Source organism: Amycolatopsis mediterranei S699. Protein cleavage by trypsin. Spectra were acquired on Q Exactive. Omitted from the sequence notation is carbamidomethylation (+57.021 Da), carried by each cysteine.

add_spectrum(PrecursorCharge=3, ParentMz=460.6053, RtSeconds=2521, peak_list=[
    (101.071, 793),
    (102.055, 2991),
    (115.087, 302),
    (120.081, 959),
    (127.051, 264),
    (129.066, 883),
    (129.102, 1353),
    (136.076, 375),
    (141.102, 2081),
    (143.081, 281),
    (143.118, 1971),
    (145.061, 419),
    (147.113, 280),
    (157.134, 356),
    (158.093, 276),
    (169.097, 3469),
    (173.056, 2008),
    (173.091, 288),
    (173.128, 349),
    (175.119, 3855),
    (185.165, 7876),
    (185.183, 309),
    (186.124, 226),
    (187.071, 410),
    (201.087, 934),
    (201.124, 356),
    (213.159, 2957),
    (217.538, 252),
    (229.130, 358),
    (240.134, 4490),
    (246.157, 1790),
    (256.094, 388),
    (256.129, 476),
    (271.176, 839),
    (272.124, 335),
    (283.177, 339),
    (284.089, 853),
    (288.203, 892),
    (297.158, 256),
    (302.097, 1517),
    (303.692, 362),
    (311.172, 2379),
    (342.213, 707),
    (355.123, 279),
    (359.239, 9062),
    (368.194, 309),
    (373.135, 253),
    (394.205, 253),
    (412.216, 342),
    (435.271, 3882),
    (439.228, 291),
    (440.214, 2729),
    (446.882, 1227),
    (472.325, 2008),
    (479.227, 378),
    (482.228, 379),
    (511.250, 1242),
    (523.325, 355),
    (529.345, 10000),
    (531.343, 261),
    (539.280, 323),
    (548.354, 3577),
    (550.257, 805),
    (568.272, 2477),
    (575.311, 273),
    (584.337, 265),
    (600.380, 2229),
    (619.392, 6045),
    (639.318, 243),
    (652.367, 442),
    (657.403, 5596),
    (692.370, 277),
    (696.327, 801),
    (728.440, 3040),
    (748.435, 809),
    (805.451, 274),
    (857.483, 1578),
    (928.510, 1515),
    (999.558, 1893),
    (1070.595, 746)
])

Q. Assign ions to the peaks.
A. 529.35 = y5 | 359.24 = y3 | 185.17 = a2 | 657.40 = y7 | 240.13 = internal PAA | 175.12 = y1 | 169.10 = internal PA | 728.44 = y8 | 102.06 = imm E | 213.16 = b2 | 440.21 = internal PAAAE | 311.17 = internal PAAA | 600.38 = y6 | 141.10 = internal PA-CO | 472.33 = y4 | 999.56 = y11 | 246.16 = y2 | 857.48 = y9 | 928.51 = y10 | 511.25 = internal PAAAEA | 201.09 = internal AE | 129.07 = internal AG | 101.07 = internal AG-CO | 1070.60 = y12 | 342.21 = y3-NH3 | 652.37 = b7 | 229.13 = y2-NH3 | 523.33 = b6 | 272.12 = internal AAE | 115.09 = internal AA-CO | 173.09 = internal AE-CO | 143.08 = internal AA | 158.09 = y1-NH3

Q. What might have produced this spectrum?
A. VLPAAAEAGAGIIAR
Estimated confidence: 99%
Further peaks fit a co-eluting peptide: DGEALFLR/2 at m/z 460.75, with 173.06 = b2 | 288.20 = y2 | 302.10 = b3 | 373.14 = b4 | 435.27 = y3 | 548.35 = y4 | 619.39 = y5 | 748.44 = y6 | 805.45 = y7